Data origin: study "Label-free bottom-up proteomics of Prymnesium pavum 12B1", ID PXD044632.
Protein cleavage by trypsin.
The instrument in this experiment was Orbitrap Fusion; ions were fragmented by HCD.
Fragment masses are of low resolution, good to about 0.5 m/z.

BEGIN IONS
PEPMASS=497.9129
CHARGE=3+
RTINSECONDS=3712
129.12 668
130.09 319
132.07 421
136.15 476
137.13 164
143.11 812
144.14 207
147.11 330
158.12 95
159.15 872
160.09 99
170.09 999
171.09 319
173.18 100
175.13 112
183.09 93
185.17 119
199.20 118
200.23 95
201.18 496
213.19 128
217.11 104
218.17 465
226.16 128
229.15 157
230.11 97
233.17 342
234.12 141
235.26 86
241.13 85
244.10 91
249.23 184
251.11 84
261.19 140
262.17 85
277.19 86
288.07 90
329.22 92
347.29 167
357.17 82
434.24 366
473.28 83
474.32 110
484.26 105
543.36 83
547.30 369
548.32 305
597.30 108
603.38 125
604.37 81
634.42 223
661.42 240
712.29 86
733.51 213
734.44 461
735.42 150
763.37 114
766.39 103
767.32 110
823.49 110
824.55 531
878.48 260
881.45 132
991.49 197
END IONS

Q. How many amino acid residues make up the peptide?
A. The peptide is 13 residues long.

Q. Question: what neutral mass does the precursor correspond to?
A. 1490.717 Da. Working: subtract the proton mass 1.00728 from the m/z, then multiply by 3.

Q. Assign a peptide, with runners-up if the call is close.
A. {"WADKLDESISEAK": "firm, 99%"}

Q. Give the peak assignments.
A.
ion	m/z
y1-18	129.12
y1	147.11
imm(W)	159.15
y2-17	201.18
y2	218.17
b4^2+	251.11
y3-18	329.22
y3	347.29
y4	434.24
b8^2+ or a4	473.28
b4-17	484.26
y5	547.30
b5-17	597.30
y6	634.42
y7	763.37
y8	878.48
y9	991.49

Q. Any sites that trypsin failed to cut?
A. Missed cleavage count: 1; located after K4.